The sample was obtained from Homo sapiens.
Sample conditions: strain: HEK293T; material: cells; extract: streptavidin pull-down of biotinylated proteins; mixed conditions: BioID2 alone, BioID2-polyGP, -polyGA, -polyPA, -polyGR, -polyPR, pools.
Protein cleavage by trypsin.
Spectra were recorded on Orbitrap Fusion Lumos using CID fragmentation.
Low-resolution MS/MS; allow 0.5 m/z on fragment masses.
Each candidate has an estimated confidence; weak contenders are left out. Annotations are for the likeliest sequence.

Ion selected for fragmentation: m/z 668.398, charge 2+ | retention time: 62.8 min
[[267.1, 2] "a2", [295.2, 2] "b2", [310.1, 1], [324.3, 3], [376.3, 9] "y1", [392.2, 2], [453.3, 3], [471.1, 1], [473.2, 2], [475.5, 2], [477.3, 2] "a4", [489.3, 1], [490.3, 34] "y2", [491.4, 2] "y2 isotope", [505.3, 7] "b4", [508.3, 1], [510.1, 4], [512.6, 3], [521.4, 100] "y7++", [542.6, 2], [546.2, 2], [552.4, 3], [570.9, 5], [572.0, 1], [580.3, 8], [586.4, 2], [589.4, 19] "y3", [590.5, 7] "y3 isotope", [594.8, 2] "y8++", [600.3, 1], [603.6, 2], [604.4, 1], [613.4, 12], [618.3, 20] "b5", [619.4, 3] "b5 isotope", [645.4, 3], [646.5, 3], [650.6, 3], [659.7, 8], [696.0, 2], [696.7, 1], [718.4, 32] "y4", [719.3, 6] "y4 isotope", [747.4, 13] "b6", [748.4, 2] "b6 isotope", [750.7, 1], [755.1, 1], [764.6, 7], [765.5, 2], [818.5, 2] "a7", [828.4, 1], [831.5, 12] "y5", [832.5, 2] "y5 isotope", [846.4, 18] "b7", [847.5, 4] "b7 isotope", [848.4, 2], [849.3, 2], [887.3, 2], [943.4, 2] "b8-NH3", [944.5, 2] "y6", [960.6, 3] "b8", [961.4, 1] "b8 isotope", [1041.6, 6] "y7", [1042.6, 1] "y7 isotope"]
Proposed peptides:
1. FFPLIEVNK(tmt)	almost certain
Modified residues: a TMT 6/10/11-plex tag on K9
Calculated monoisotopic mass: 1334.7801 Da
Matched intensity: 75%
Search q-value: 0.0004
Protein match: Replication protein A 70 kDa DNA-binding subunit (RPA1, P27694)
Residues: 245-253
Order not fixed by the main ion series: none